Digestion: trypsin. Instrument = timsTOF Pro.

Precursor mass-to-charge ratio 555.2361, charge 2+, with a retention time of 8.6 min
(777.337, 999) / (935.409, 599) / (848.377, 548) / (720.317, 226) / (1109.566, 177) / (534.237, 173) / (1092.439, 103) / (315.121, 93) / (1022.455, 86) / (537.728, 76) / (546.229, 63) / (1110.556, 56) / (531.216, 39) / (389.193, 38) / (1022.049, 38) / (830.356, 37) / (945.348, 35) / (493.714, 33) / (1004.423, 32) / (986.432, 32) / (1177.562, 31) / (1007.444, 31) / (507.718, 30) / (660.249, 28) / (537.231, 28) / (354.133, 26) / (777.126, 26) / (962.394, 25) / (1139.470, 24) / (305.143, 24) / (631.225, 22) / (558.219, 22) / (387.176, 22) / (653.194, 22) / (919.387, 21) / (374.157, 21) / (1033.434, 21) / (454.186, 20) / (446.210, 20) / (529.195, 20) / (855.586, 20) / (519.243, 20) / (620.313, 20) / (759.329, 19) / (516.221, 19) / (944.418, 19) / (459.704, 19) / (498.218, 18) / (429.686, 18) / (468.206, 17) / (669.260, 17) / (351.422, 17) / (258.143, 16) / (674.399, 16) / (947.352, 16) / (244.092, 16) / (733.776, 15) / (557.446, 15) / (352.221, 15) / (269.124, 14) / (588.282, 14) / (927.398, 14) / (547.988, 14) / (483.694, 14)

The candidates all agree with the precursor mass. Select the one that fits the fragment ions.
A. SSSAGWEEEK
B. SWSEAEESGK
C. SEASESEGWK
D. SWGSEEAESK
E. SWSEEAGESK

SSSAGWEEEK, option A. Looking at matched b and y ions, we get 6 for A, 1 for B, 1 for C, 1 for D and 1 for E.

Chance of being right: 0.99
Fragment assignments:
* 777.337 = y6
* 935.409 = y8
* 848.377 = y7
* 720.317 = y5
* 534.237 = y4
* 546.229 = p-H2O²⁺
* 830.356 = y7-H2O
* 945.348 = b9-H2O
* 1004.423 = y9-H2O
* 759.329 = y6-H2O
* 516.221 = y4-H2O
* 468.206 = y8²⁺
* 258.143 = y2-H2O
* 244.092 = b3-H2O